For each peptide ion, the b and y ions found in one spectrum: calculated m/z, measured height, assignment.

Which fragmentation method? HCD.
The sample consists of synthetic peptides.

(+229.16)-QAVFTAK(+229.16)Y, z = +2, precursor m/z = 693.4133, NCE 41
182.081	2	y1
358.229	97	b1
429.266	100	b2
528.334	74	b3
539.339	34	y2
602.876	4	b7^2+
610.376	28	y3
675.403	36	b4
711.424	25	y4
776.450	26	b5
847.488	13	b6
858.492	27	y5
957.561	9	y6
1028.598	12	y7

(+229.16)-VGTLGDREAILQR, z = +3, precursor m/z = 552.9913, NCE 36
175.119	100	y1
265.176	1	y4^2+
303.178	15	y2
329.239	13	b1
386.260	9	b2
416.262	25	y3
443.267	90	y7^2+
464.774	23	b7^2+
487.308	40	b3
500.780	3	y8^2+
529.296	11	b8^2+
529.346	13	y4
564.814	46	b9^2+
585.833	4	y10^2+
600.392	69	b4
621.356	76	b10^2+
636.357	2	y11^2+
657.413	14	b5
664.868	34	y12^2+
677.898	62	b11^2+
729.425	44	y6
741.927	55	b12^2+
772.440	51	b6
885.526	3	y7
1241.705	3	b10
1328.728	3	y12
1354.789	3	b11

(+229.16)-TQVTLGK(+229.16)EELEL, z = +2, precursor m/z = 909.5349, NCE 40
331.218	69	b1
459.276	100	b2
558.345	56	b3
593.882	18	b7^2+
658.403	28	b8^2+
659.393	54	b4
722.924	47	b9^2+
772.477	21	b5
779.466	14	b10^2+
829.498	21	b6
1046.593	21	y7
1159.677	16	y8
1260.725	12	y9
1359.793	9	y10

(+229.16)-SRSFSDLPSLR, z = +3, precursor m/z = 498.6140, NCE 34
175.119	27	y1
236.648	9	y4^2+
237.155	8	b2^2+
280.671	4	b3^2+
288.203	2	y2
354.206	1	b4^2+
375.235	4	y3
397.722	2	b5^2+
455.235	100	b6^2+
472.288	38	y4
511.777	25	b7^2+
560.303	6	b8^2+
585.372	35	y5
589.320	1	y10^2+
603.819	28	b9^2+
660.361	8	b10^2+
700.399	4	y6
787.431	3	y7
909.463	2	b6
934.499	2	y8
1021.531	1	y9
1022.547	2	b7

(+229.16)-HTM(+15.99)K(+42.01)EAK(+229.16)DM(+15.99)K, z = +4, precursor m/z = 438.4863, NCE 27
184.118	9	b1^2+
234.642	19	b2^2+
294.148	43	y2
308.160	12	b3^2+
367.229	52	b1
379.544	8	y7^3+
383.720	12	y4^2+
393.212	21	b4^2+
419.239	43	y5^2+
428.556	11	y8^3+
457.734	27	b5^2+
462.239	42	y9^3+
468.277	9	b2
483.760	27	y6^2+
486.599	100	b8^3+
493.252	9	b6^2+
535.611	9	b9^3+
568.813	66	y7^2+
615.312	8	b3
642.331	14	y8^2+

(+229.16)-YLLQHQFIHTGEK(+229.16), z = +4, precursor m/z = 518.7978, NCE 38
376.276	70	y1
393.234	39	b1
400.727	19	y5^2+
442.577	6	y9^3+
442.763	27	b5^2+
457.269	3	y6^2+
505.318	38	y2
506.318	89	b2
506.793	83	b6^2+
562.340	100	y3
580.327	62	b7^2+
594.832	6	y8^2+
619.402	63	b3
636.869	13	b8^2+
663.387	65	y4
747.460	52	b4
800.446	21	y5
884.519	7	b5
913.530	6	y6

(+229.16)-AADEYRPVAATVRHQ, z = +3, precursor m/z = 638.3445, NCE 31
147.076	11	y1
284.135	16	y2
301.207	4	b1
468.243	62	b6^2+
487.271	42	b3
489.778	4	y9^2+
616.314	61	b4
649.360	100	y11^2+
687.864	6	b11^2+
711.390	6	y6
713.881	46	y12^2+
737.399	8	b12^2+
771.395	3	y13^2+
782.427	10	y7
806.913	16	y14^2+
815.449	19	b13^2+
883.979	4	b14^2+
978.548	35	y9

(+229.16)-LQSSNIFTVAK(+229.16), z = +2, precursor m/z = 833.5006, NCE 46
343.254	90	b1
376.276	48	y1
447.313	41	y2
471.313	61	b2
546.381	17	y3
558.345	35	b3
645.377	32	b4
647.429	13	y4
759.420	100	b5
794.497	11	y5
872.504	26	b6
907.581	2	y6
1019.572	15	b7
1120.620	5	b8

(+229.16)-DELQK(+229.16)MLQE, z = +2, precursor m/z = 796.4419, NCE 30
276.119	6	y2
345.197	27	b1
389.203	2	y3
474.240	21	b2
536.824	29	b5^2+
587.324	12	b3
602.344	62	b6^2+
658.886	84	b7^2+
715.382	12	b4
722.915	100	b8^2+
877.501	13	y5
1005.560	8	y6
1072.640	2	b5
1118.644	9	y7
1203.681	5	b6
1247.687	8	y8
1316.765	3	b7

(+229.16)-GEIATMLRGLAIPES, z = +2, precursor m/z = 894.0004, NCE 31
235.092	1	y2
287.192	4	b1
332.145	57	y3
416.234	18	b2
445.229	3	y4
529.318	11	b3
551.318	9	b8^2+
579.829	2	b9^2+
600.355	6	b4
636.371	4	b10^2+
671.889	35	b11^2+
701.403	3	b5
728.431	100	b12^2+
776.958	10	b13^2+
832.444	4	b6
841.479	37	b14^2+
842.473	2	y8
945.528	3	b7
955.557	3	y9
1086.598	3	y10
1187.645	4	y11
1258.682	7	y12
1342.771	2	b11
1371.766	5	y13
1455.855	16	b12

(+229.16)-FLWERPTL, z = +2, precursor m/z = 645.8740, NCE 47
132.102	3	y1
233.150	15	y2
330.202	26	y3
377.239	100	b1
481.276	8	b5^2+
486.303	16	y4
490.323	96	b2
615.346	7	y5
676.402	28	b3
801.425	11	y6
805.445	18	b4
914.509	5	y7

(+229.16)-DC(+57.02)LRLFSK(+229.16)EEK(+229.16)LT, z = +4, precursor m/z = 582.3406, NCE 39
120.066	7	y1
233.150	3	y2
345.197	100	b1
387.710	66	b4^2+
444.252	7	b5^2+
493.623	3	b8^3+
505.228	83	b2
536.638	24	b9^3+
579.652	34	b10^3+
590.407	28	y3
603.379	21	y6^2+
608.045	3	y11^3+
618.312	24	b3
646.895	62	y7^2+
661.388	69	y12^3+
698.738	3	b11^3+
720.429	62	y8^2+
776.971	41	y9^2+
804.453	3	b9^2+
848.493	10	y5
868.974	10	b10^2+